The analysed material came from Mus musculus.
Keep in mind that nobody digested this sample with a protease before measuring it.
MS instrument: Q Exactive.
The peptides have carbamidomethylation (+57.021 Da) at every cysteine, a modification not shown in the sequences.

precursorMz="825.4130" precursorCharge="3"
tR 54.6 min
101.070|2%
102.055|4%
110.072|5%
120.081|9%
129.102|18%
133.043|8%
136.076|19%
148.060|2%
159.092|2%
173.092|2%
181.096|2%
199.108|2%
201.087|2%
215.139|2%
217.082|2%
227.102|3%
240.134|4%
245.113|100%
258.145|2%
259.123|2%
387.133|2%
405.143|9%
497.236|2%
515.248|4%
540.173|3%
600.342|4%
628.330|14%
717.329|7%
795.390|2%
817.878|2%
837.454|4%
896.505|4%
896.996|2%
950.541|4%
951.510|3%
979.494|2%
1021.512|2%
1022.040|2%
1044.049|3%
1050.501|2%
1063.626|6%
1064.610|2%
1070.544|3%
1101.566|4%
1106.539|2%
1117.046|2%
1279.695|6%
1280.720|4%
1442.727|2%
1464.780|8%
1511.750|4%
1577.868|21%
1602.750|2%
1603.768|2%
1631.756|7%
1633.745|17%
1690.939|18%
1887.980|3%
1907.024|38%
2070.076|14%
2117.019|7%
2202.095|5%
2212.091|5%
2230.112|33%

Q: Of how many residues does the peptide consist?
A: It has 22 residues.

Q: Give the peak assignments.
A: y1 +E = 148.06 | y2 +P = 245.11 | y3 +C = 405.14 | b2 +AE = 201.09 | b5 +EKG = 515.25 | b6 +I = 628.33 | b14 = 1464.78 | b15 +L = 1577.87 | b16 +I = 1690.94 | b17^2 +T = 896.51 | b18 +D = 1907.02 | b19 +Y = 2070.08 | b20 +C = 2230.11 | y2-18 = 227.10 | y3-18 = 387.13 | y13-18 = 1603.77 | b5-18 = 497.24 | b16-17^2 = 837.45 | b20-18 = 2212.09 | b20-18^2 = 1106.54 | a2 = 173.09 | internal-IT = 215.14 | internal-TD = 217.08 | internal-EK-18 = 240.13 | internal-EK = 258.15 | internal-TDYC = 540.17 | Imm-E = 102.06 | Imm-C(cam) = 133.04 | Imm-Y = 136.08

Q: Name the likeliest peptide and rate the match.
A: AEEKGIPAGNIREVLITDYCPE [very strong]

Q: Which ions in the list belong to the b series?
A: b2, b5, b6, b14, b15, b16, b17, b18, b19 and b20.